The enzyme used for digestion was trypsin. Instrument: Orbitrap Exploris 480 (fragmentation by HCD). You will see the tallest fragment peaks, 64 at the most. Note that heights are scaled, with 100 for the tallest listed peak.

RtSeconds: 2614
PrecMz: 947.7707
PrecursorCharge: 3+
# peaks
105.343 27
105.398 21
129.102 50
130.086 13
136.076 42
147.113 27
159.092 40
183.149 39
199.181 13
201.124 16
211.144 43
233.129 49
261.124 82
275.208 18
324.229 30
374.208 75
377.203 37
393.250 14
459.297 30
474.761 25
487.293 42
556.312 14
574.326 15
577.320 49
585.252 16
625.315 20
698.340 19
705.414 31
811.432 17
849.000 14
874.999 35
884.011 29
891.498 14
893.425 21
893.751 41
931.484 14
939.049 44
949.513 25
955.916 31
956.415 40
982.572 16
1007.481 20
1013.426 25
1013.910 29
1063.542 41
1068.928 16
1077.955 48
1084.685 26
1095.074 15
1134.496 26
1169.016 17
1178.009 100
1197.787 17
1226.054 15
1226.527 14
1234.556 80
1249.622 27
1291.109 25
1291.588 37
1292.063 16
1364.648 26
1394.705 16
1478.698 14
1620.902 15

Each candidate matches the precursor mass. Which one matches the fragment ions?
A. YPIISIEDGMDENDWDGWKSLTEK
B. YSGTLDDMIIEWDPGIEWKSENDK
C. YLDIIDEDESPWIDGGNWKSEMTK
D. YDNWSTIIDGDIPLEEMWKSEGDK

A - YPIISIEDGMDENDWDGWKSLTEK.

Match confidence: very high
Interpreted peaks: y(20)++ (1178.009); b(2) (261.124); b(3) (374.208); y(1)-H2O (129.102); y(5) (577.320); a(2) (233.129); y(18)++ (1077.955); internal-PI (211.144); imm Y (136.076); b(4) (487.293); y(9) (1063.542); imm W (159.092); y(16)++ isotope (956.415); internal-PI-CO (183.149); y(3) (377.203); y(16)++ (955.916); y(6) (705.414); a(4) (459.297); internal-PII (324.229); y(10) (1249.622); y(1) (147.113); y(19)++ (1134.496); y(11) (1364.648); y(17)++ (1013.426); y(8)++ (474.761); y(10)++ (625.315); internal-IS (201.124); b(5) (574.326); b(8) (931.484); y(12) (1478.698); y(7) (891.498); b(5)-H2O (556.312); y(1)-NH3 (130.086)